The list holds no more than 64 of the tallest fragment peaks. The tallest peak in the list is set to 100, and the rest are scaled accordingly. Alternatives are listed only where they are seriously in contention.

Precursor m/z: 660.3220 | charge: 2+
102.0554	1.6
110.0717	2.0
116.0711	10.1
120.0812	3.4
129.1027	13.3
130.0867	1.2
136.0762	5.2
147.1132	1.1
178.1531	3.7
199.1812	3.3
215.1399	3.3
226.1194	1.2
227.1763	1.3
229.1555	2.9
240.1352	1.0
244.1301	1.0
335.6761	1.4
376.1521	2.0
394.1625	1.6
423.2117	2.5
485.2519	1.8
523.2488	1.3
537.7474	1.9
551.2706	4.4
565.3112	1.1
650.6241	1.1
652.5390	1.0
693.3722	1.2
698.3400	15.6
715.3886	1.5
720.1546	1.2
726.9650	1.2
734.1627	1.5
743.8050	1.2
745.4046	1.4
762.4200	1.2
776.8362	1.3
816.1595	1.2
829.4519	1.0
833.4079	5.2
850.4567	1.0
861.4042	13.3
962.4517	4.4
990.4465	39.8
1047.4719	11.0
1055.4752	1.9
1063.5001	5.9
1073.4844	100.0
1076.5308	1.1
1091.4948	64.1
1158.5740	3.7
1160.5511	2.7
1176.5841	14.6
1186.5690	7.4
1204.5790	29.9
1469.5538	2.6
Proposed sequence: REHQFYETLP
Reliability: firm, 99%
Other possibilities: n/a
Mods: none
Monoisotopic mass: 1318.6306 Da
Precursor error: -0.9 ppm
Explained intensity: 82%
Cleavages seen: 7 of 9
From protein: Inositol hexakisphosphate kinase 2 (IP6K2, Q9UHH9)
Protein positions: 47-56
What each peak is: imm. E at 102.0554 | imm. H at 110.0717 | y1 at 116.0711 | imm. F at 120.0812 | imm. Y at 136.0762 | internal TL at 215.1399 | y2 at 229.1555 | internal YET-18 at 376.1521 | internal YET at 394.1625 | b3 at 423.2117 | b4 at 551.2706 | b5 at 698.3400 | a6 at 833.4079 | b6 at 861.4042 | a7 at 962.4517 | b7 at 990.4465 | a8 at 1063.5001 | b8-18 at 1073.4844 | b8 at 1091.4948 | a9 at 1176.5841 | b9-18 at 1186.5690 | b9 at 1204.5790

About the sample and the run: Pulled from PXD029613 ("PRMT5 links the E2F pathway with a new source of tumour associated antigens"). Sample organism: Homo sapiens. Was there a digestion step? No, the peptides were measured without protease treatment. Instrument = Orbitrap Fusion Lumos.